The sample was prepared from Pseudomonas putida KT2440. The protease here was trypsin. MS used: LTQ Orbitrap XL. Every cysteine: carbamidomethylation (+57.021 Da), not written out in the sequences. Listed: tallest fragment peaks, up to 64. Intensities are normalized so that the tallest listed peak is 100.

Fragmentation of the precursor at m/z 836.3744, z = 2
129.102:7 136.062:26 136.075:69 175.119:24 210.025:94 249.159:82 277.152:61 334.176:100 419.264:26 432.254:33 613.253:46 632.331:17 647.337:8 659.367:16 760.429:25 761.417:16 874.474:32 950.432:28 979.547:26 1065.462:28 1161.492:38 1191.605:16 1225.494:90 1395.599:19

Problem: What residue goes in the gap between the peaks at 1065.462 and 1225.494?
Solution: The gap amounts to 160.032; the matching residue is cysteine (C) with carbamidomethylation at residue mass 160.031.

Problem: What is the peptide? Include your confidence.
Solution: {"YLGICDGNM[+15.9949]AEGSLR": "confident, 99%"}

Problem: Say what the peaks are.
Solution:
  136.075 Y immonium
  175.119 y1
  249.159 a2
  277.152 b2
  334.176 b3
  432.254 y4
  613.253 y11++
  632.331 y6
  950.432 y9
  1065.462 y10
  1161.492 y11-CH4SO
  1225.494 y11
  1395.599 y13

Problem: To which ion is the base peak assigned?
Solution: m/z 334.176 is labelled b3, which refers to the first 3 residues (YLG), charge 1+.

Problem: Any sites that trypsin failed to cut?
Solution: No.